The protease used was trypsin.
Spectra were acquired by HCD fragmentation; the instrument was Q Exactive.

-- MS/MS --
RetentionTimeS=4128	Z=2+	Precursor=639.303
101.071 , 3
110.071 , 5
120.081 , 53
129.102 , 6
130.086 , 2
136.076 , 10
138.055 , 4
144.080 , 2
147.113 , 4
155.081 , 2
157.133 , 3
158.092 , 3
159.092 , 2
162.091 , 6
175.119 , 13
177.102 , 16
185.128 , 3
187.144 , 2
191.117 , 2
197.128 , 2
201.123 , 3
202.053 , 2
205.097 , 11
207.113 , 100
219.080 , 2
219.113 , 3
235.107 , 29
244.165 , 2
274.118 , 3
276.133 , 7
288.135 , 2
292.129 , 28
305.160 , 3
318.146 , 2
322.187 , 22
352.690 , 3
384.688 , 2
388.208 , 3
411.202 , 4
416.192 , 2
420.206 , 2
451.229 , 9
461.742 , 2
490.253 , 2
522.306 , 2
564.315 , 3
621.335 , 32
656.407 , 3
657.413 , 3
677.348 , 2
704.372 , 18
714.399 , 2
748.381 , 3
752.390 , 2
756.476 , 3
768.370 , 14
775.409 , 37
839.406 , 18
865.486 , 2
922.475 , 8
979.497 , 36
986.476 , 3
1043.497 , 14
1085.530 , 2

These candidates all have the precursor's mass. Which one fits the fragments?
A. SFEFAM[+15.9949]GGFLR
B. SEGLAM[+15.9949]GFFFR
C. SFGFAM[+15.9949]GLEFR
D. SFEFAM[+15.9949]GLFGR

Answer: C
Count the b and y ions that match: 3 for A, 2 for B, 13 for C and 3 for D.

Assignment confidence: confident, 99%
Peak assignments: 175.12 y1 | 322.19 y2 | 451.23 y3 | 564.32 y4 | 621.34 y5 | 768.37 y6 | 384.69 y6++ | 839.41 y7 | 420.21 y7++ | 986.48 y8 | 1043.50 y9 | 235.11 b2 | 292.13 b3 | 158.09 y1-NH3 | 305.16 y2-NH3 | 704.37 y6-CH4SO | 352.69 y6-CH4SO++ | 775.41 y7-CH4SO | 388.21 y7-CH4SO++ | 411.20 y7-H2O++ | 922.48 y8-CH4SO | 979.50 y9-CH4SO | 274.12 b3-H2O | 207.11 a2 | 177.10 internal FG-CO | 191.12 internal FA-CO | 205.10 internal FG | 219.08 internal AM[+15.9949] | 219.11 internal FA | 276.13 internal GFA | 318.15 internal M[+15.9949]GL | 120.08 imm F